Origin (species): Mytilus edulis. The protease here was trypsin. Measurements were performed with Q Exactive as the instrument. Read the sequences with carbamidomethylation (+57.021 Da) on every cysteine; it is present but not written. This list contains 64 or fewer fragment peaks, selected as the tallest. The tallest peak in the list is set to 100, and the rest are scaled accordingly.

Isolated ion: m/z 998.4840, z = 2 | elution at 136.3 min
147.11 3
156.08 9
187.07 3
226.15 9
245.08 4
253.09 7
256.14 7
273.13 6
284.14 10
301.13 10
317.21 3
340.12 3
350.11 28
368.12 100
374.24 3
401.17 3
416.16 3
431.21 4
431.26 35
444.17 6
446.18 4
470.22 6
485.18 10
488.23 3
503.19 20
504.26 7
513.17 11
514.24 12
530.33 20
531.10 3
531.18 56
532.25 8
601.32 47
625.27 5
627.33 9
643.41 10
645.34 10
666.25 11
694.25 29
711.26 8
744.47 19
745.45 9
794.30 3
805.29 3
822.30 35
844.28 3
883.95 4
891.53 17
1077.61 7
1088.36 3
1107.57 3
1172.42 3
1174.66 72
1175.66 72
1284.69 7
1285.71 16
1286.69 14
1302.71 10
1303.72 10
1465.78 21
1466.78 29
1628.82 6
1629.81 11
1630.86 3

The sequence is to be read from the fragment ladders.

Charge 2+ and m/z 998.4840 put the neutral mass of the precursor at 1994.953 Da.

The y ions, taken from the C-terminus, build up from water plus a proton (19.018):
y1 147.11: +128.09 = K
y3 317.21: +170.10 = a mass that would fit A + V, or G + L/I
y4 374.24: +57.03 = G
y5 431.26: +57.02 = G
y6 530.33: +99.07 = V
y7 643.41: +113.08 = L/I
y8 744.47: +101.06 = T
y9 891.53: +147.06 = F
y10 1077.61: +186.08 = W
y11 1174.66: +97.05 = P
y12 1302.71: +128.05 = Q
y13 1465.78: +163.07 = Y
y14 1628.82: +163.04 = Y
Gap between the last y ion and the whole peptide (MH+): 367.14 = a gap, left open

Take a proton (1.007) as the start and read the b series from the N-terminus:
b(n) 368.12: +367.11 = a gap, left open
b(n) 531.18: +163.06 = Y
b(n) 694.25: +163.07 = Y
b(n) 822.30: +128.05 = Q

These singly charged ions give only part of the sequence: {367.11}YYQPWFTLVGG{170.10}K. L stands for leucine or isoleucine, which have the same mass.

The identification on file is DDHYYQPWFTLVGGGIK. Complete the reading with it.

367.11 Da is DDH, whose residues add up to 367.113.
170.10 Da is GI, whose residues add up to 170.106.
The peptide's calculated mass is 1994.953 Da.

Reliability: 99%
Peaks accounted for: 147.11: y_1, 253.09: internal DH, 256.14: internal PW-CO, 273.13: internal HY-CO, 284.14: internal PW, 301.13: internal HY, 317.21: y_3, 340.12: a_3, 350.11: b_3-H2O, 368.12: b_3, 374.24: y_4, 416.16: internal DHY, 431.21: internal PWF, 431.26: y_5, 503.19: a_4, 513.17: b_4-H2O, 530.33: y_6, 531.18: b_4, 532.25: internal PWFT, 643.41: y_7, 645.34: internal PWFTL, 666.25: a_5, 694.25: b_5, 744.47: y_8, 794.30: a_6, 805.29: b_6-NH3, 822.30: b_6, 891.53: y_9, 1077.61: y_10, 1174.66: y_11, 1175.66: y_11 isotope, 1284.69: y_12-H2O, 1302.71: y_12, 1303.72: y_12 isotope, 1465.78: y_13, 1466.78: y_13 isotope, 1628.82: y_14, 1629.81: y_14 isotope